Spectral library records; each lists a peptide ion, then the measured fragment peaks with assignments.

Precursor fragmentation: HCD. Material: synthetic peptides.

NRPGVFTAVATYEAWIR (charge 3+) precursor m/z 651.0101
	120.081 [100] <Imm-F>
	136.076 [91] <Imm-Y>
	843.444 [90] <b8>
	129.102 [80]
	938.473 [65] <y7>
	1009.508 [61] <y8>
	175.119 [56] <y1>
	674.363 [51] <y5>
	545.316 [47] <y4>
	537.821 [42]
	837.426 [41] <y6>
	845.532 [41]
	413.221 [39] <b8-H2O++>
	754.398 [35] <b7-H2O>
	279.098 [34]
	147.113 [33]
	110.071 [33]
	422.228 [32] <b8++>
	433.717 [31]
	173.128 [31]
	744.404 [30]
	498.237 [30]
	616.344 [29]
	201.123 [28]
	991.500 [27] <y8-H2O>
	211.144 [27]
	850.416 [26]
	199.180 [26]
	183.148 [26]
	772.414 [26] <b7>
	803.453 [25]
	671.359 [24] <b6>
	780.441 [24]
	288.204 [23] <y2>
	524.294 [23] <b5>
	914.515 [23] <a9>
	949.484 [22]
	942.511 [21] <b9>
	815.456 [21] <a8>
	377.704 [20] <b7-H2O++>
Certainty: secure

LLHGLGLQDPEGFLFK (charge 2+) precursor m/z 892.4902
	129.102 [100] <y1-H2O>
	110.071 [77] <Imm-H>
	120.081 [67] <Imm-F>
	837.452 [63] <y7>
	147.113 [47] <y1>
	645.844 [34]
	364.234 [32] <b3>
	175.119 [32]
	130.086 [31] <y1-NH3>
	1153.616 [29]
	294.181 [29] <y2>
	136.075 [27]
	779.906 [26] <y14++ isotope>
	883.465 [26]
	1040.529 [22]
	721.361 [21]
	779.405 [20] <y14++>
	421.254 [18] <b4>
	947.525 [17] <b9>
	1250.633 [16] <y11>
	1421.708 [16]
	195.086 [16] <internal-HG>
	199.179 [16] <a2>
	308.171 [15] <internal-LHG>
	251.150 [15] <internal-LH>
	1420.748 [15] <y13>
	860.453 [15]
	719.386 [14]
	242.150 [14] <internal-LQ>
	407.268 [14] <y3>
	1151.546 [13]
	201.123 [12]
	183.148 [12]
	226.117 [12]
	227.101 [12] <internal-PE>
	884.440 [12]
	284.122 [11] <internal-PEG>
	240.133 [11]
	336.166 [11]
	544.277 [11] <internal-PEGFL>
Certainty: secure

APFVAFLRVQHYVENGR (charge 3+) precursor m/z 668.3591
	795.421 [100] <y13++ isotope>
	918.490 [88] <y15++ isotope>
	794.919 [84] <y13++>
	844.454 [77] <y14++>
	917.990 [72] <y15++>
	120.081 [63] <Imm-F>
	129.102 [41]
	759.402 [36] <y12++>
	169.097 [28] <b2>
	217.133 [28] <internal-PF-CO>
	896.491 [28]
	141.102 [28] <a2>
	136.076 [27] <Imm-Y>
	245.129 [26] <internal-PF>
	175.119 [21] <y1>
	316.165 [19] <b3>
	110.071 [19] <Imm-H>
	147.113 [14]
	737.357 [14] <y6>
	185.165 [14]
	232.140 [12] <y2>
	946.007 [11]
	946.527 [10]
	786.398 [10]
	219.149 [10]
	548.313 [10]
	211.143 [10]
	183.149 [10]
	574.295 [10] <y5>
	836.446 [10]
	874.416 [9] <y7>
	685.868 [9] <y11++>
	346.183 [9] <y3>
	945.487 [9]
	788.450 [9]
	173.128 [9]
	864.951 [8]
	644.680 [8] <y16+++>
	130.086 [8]
	344.196 [8] <internal-PFV>
Certainty: secure

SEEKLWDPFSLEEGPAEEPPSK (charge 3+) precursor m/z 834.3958
	911.446 [100] <y9>
	854.426 [94] <y8>
	428.255 [85] <y4>
	427.716 [68] <y8++>
	824.381 [52] <b14++>
	1040.489 [49] <y10>
	1037.468 [45] <b18++>
	795.870 [44] <b13++>
	888.410 [42] <b7>
	731.348 [41] <b12++>
	773.383 [32] <b6>
	1169.530 [26] <y11>
	657.822 [26] <b11-H2O++>
	828.397 [25] <p-H2O+++>
	807.890 [24] <y15++ isotope>
	456.227 [24] <y9++>
	557.294 [23] <y5>
	807.389 [22] <y15++>
	686.333 [18] <y6>
	1132.528 [17] <b9>
	429.252 [16]
	610.286 [15] <b10++>
	1219.558 [15] <b10>
	1016.022 [14]
	1114.636 [13]
	1648.751 [13] <b14 isotope>
	601.281 [13] <b10-H2O++>
	972.949 [12] <b17++>
	159.091 [12] <Imm-W>
	587.305 [12] <b5>
	520.749 [12] <y10++>
	1332.651 [11] <b11>
	666.826 [11] <b11++>
	1647.753 [11] <b14>
	825.910 [11]
	1461.690 [11] <b12>
	864.899 [11] <y16++>
	585.267 [10] <y11++>
	641.815 [10] <y12++>
	685.322 [9] <y13++>
Certainty: secure